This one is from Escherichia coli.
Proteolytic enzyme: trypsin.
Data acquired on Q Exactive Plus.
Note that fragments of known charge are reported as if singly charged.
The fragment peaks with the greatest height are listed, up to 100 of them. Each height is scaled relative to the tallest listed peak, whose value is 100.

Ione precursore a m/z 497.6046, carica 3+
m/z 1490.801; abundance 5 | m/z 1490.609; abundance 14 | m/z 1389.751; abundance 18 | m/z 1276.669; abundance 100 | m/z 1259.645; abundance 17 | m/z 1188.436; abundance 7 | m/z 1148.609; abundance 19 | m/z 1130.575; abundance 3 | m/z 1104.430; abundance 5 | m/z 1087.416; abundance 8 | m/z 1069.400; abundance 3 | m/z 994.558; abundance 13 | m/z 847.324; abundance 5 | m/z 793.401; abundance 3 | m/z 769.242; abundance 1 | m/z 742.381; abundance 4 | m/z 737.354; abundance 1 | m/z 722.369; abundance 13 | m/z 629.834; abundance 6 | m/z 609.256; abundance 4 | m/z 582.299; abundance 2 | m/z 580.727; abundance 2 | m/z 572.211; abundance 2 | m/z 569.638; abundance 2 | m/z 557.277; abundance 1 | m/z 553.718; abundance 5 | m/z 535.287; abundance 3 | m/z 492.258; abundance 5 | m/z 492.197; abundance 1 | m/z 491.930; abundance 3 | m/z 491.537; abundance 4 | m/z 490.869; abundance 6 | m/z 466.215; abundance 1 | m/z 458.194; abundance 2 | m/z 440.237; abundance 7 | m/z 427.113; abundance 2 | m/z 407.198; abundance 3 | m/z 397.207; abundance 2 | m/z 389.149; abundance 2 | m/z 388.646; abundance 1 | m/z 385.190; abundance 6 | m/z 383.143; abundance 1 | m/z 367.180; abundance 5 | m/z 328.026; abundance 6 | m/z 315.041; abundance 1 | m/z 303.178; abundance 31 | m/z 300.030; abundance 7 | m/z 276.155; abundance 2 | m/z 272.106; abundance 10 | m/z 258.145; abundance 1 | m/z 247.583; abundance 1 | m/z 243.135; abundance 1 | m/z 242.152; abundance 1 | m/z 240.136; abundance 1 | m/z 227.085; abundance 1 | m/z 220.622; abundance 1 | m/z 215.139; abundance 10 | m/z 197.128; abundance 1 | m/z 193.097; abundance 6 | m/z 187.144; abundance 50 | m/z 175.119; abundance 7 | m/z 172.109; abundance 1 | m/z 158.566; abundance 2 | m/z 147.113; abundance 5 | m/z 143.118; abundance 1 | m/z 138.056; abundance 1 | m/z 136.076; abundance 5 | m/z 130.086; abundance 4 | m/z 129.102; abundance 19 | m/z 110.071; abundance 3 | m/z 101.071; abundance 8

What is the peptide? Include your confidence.
TLQGRVVSDKMEK, probability 99%

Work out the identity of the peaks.
1276.67 is y11, 187.14 is a2, 1148.61 is y10, 129.10 is y1-H2O, 1389.75 is y12, 1259.65 is y11-NH3, 215.14 is b2, 101.07 is imm. Q, 629.83 is y11-H2O²⁺, 147.11 is y1, 1490.80 is p, 130.09 is y1-NH3, 407.20 is y3, 535.29 is y4, 491.93 is p-NH3³⁺, 276.16 is y2, 737.35 is y6, 197.13 is b2-H2O, 242.15 is internal-LQ, 258.15 is y2-H2O

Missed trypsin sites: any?
2, on the C-terminal side of R5 and K10.

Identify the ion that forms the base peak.
At m/z 1276.669: y11, corresponding to the last 11 residues (QGRVVSDKMEK), charge 1+.